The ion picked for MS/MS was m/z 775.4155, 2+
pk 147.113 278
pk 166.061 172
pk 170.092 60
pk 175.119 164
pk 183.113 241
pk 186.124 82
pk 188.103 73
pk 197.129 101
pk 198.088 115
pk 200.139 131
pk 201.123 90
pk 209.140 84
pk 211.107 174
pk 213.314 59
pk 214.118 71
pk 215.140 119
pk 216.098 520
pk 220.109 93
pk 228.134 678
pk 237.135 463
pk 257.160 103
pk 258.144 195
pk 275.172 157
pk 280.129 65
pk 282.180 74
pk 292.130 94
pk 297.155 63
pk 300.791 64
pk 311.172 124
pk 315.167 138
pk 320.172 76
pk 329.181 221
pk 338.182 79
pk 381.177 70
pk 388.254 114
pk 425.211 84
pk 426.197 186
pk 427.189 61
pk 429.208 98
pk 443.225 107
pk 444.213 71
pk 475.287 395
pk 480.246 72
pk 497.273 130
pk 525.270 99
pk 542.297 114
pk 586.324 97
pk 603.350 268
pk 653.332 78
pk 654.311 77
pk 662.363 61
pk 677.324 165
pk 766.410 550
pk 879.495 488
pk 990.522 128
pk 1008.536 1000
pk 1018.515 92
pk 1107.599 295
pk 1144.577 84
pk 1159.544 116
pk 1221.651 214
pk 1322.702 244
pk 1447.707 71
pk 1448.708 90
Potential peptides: {"LNTNVELYQSLQK": "99%"}
Modifications: none | Theoretical neutral mass: 1548.8148 Da | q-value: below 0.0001 | Protein match: Mitochondrial intermediate peptidase (Mipep, Q01992) | Residues: 150-162 | Taxon: Rattus norvegicus
Peak assignments:
pk 147.113 278 (y1)
pk 166.061 172 (?)
pk 170.092 60 (?)
pk 175.119 164 (?)
pk 183.113 241 (int. SL-H2O)
pk 186.124 82 (int. NV-CO)
pk 188.103 73 (int. NT-CO)
pk 197.129 101 (?)
pk 198.088 115 (int. NT-H2O)
pk 200.139 131 (a2)
pk 201.123 90 (int. SL)
pk 209.140 84 (?)
pk 211.107 174 (b2-NH3)
pk 213.314 59 (?)
pk 214.118 71 (int. NV)
pk 215.140 119 (?)
pk 216.098 520 (int. NT)
pk 220.109 93 (?)
pk 228.134 678 (b2)
pk 237.135 463 (?)
pk 257.160 103 (y2-H2O)
pk 258.144 195 (y2-NH3)
pk 275.172 157 (y2)
pk 280.129 65 (?)
pk 282.180 74 (?)
pk 292.130 94 (int. YQ)
pk 297.155 63 (int. TNV-H2O)
pk 300.791 64 (?)
pk 311.172 124 (b3-H2O)
pk 315.167 138 (int. TNV)
pk 320.172 76 (?)
pk 329.181 221 (b3)
pk 338.182 79 (?)
pk 381.177 70 (?)
pk 388.254 114 (y3)
pk 425.211 84 (b4-H2O)
pk 426.197 186 (b4-NH3)
pk 427.189 61 (?)
pk 429.208 98 (int. NTNV)
pk 443.225 107 (b4)
pk 444.213 71 (int. TNVE)
pk 475.287 395 (y4)
pk 480.246 72 (?)
pk 497.273 130 (?)
pk 525.270 99 (b5-NH3)
pk 542.297 114 (b5)
pk 586.324 97 (y5-NH3)
pk 603.350 268 (y5)
pk 653.332 78 (b6-H2O)
pk 654.311 77 (b6-NH3)
pk 662.363 61 (?)
pk 677.324 165 (?)
pk 766.410 550 (y6)
pk 879.495 488 (y7)
pk 990.522 128 (y8-H2O)
pk 1008.536 1000 (y8)
pk 1018.515 92 (?)
pk 1107.599 295 (y9)
pk 1144.577 84 (b10-H2O)
pk 1159.544 116 (?)
pk 1221.651 214 (y10)
pk 1322.702 244 (y11)
pk 1447.707 71 (?)
pk 1448.708 90 (?)

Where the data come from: This one is from Rattus norvegicus. Conditions of this sample: strain: Sprague-Dawley; material: liver; treatment: disulfiram; dose: 100 mg/kg body weight; medium: standard diet; time: 12 weeks. The proteins were cleaved with trypsin. Fragment spectra were generated by HCD and measured on Q Exactive.